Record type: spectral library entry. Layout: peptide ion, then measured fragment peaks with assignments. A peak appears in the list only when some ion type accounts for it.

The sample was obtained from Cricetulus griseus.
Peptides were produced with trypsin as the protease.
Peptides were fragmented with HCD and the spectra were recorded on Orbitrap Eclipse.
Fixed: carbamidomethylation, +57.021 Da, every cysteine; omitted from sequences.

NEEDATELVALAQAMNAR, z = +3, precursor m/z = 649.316
157.133 <7> = int AL-CO
175.119 <8> = y1+
185.128 <10> = int AL
200.103 <7> = int AQ
216.098 <11> = a2+
226.082 <4> = b2-H2O+
244.093 <15> = b2+
246.156 <6> = y2+
256.166 <3> = int ALA
313.187 <3> = int LAQ
343.173 <3> = y3-NH3+
345.671 <3> = y6++
360.199 <14> = y3+
373.136 <7> = b3+
437.732 <3> = y8++
488.163 <5> = b4+
491.240 <38> = y4+
559.201 <6> = b5+
562.278 <56> = y5+
642.238 <5> = b6-H2O+
660.247 <4> = b6+
673.310 <10> = y6-NH3+
690.336 <84> = y6+
744.348 <9> = y7-NH3+
761.373 <100> = y7+
771.280 <15> = b7-H2O+
789.290 <28> = b7+
857.432 <3> = y8-NH3+
874.457 <46> = y8+
884.363 <10> = b8-H2O+
885.352 <13> = b8-NH3+
902.374 <39> = b8+
928.469 <3> = y9-NH3+
945.494 <50> = y9+
983.433 <5> = b9-H2O+
984.422 <4> = b9-NH3+
1001.444 <13> = b9+
1044.562 <11> = y10+
1054.471 <4> = b10-H2O+
1055.460 <8> = b10-NH3+
1072.480 <21> = b10+
Certainty: 0.99

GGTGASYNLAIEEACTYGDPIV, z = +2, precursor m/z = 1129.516
183.150 <73> = int PI-CO
211.144 <67> = int PI
231.171 <10> = y2+
270.109 <13> = int GDP
326.147 <7> = b5-H2O+
326.171 <6> = int DPI
328.224 <100> = y3+
383.193 <13> = int GDPI
391.198 <5> = int YNL
413.179 <6> = b6-H2O+
437.167 <8> = int TYGD
443.250 <6> = y4+
500.272 <4> = y5+
576.242 <6> = b7-H2O+
663.336 <9> = y6+
691.271 <4> = b8-NH3+
764.380 <6> = y7+
803.367 <11> = b9-H2O+
804.356 <13> = b9-NH3+
821.377 <13> = b9+
874.405 <14> = b10-H2O+
875.397 <13> = b10-NH3+
892.415 <12> = b10+
987.486 <11> = b11-H2O+
988.482 <12> = b11-NH3+
1005.498 <11> = b11+
1117.527 <4> = b12-NH3+
1134.538 <5> = b12+
1263.581 <5> = b13+
1316.604 <4> = b14-H2O+
1930.792 <5> = b19+
1931.802 <7> = b19+ isotope
Certainty: 0.99

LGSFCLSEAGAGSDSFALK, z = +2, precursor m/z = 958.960
171.113 <8> = b2+
207.113 <5> = int SF-CO
235.108 <6> = int SF
240.135 <8> = b3-H2O+
246.127 <7> = int CL-CO
258.145 <18> = b3+
260.197 <11> = y2+
274.121 <11> = int CL
308.107 <8> = int FC
331.234 <12> = y3+
361.154 <9> = int CLS
377.219 <9> = a4+
387.204 <8> = b4-H2O+
395.139 <6> = int SFC
405.214 <7> = b4+
452.159 <5> = int GSFC
478.303 <8> = y4+
537.249 <9> = a5+
547.233 <12> = b5-H2O+
565.244 <14> = b5+
565.336 <20> = y5+
650.333 <9> = a6+
660.315 <8> = b6-H2O+
678.329 <8> = b6+
680.364 <7> = y6+
747.350 <5> = b7-H2O+
765.365 <6> = b7+
767.387 <6> = y7+
824.416 <35> = y8+
895.453 <20> = y9+
950.450 <6> = parent-NH3++
952.474 <86> = y10+
965.437 <6> = b9+
1023.512 <70> = y11+
1134.541 <8> = y12-H2O+
1152.554 <39> = y12+
1221.575 <10> = y13-H2O+
1239.586 <100> = y13+
1352.669 <45> = y14+
1512.700 <28> = y15+
Certainty: 0.99

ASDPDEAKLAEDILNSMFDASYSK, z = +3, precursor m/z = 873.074
202.082 <12> = int NS
213.087 <10> = int DP
228.134 <11> = int LN
234.145 <18> = y2+
256.093 <29> = b3-H2O+
274.104 <15> = b3+
333.123 <10> = int NSM
397.210 <16> = y3+
413.168 <11> = int PDEA
484.241 <22> = y4+
555.278 <31> = y5+
621.779 <55> = b12++
670.305 <29> = y6+
678.321 <23> = b13++
686.265 <14> = b7+
817.374 <76> = y7+
835.396 <12> = b16++
948.414 <54> = y8+
1035.446 <68> = y9+
1131.484 <17> = y10-H2O+
1132.468 <30> = y10-NH3+
1149.490 <100> = y10+
1164.049 <10> = y21-NH3++
1242.561 <63> = b12+
1245.549 <13> = y11-NH3+
1262.574 <44> = y11+
1355.632 <39> = b13+
1468.727 <12> = b14+
Certainty: 0.99